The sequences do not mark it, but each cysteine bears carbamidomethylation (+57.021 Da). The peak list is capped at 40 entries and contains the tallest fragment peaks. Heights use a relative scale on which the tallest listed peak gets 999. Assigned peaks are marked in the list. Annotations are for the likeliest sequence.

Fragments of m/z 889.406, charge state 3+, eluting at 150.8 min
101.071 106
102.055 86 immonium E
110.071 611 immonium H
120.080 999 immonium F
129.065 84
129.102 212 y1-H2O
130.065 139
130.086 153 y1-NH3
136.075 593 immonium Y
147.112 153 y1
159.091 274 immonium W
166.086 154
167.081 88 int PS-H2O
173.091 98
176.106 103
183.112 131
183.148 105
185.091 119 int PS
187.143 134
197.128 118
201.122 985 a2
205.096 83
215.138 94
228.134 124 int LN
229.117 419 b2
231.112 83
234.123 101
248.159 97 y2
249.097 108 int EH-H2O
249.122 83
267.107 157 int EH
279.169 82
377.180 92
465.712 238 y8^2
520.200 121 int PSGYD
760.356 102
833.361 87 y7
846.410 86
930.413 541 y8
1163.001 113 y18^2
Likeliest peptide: DLLNFYFEHEWEIPSGYDYTK
Conf.: 0.90
Next best: -
Mods: none
Chemical formula: C127H168N26O38
Calculated mass: 2665.2013 Da
Share of listed intensity explained: 76%
Bonds covered: 6 of 20
Protein's organism: Brugia malayi
Neutral mass: 2665.196 Da
Order taken from the database: D1-L2, N4-I13, S15-Y19

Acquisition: The sample derives from Brugia malayi. Experimental condition: material: microfilariae; time: microfilariae; treatment: PNGase F deglycosylation in 18O water; extract: total tryptic peptides (no enrichment). Protease used: trypsin. For these measurements the instrument was Q Exactive and fragmentation was done by HCD.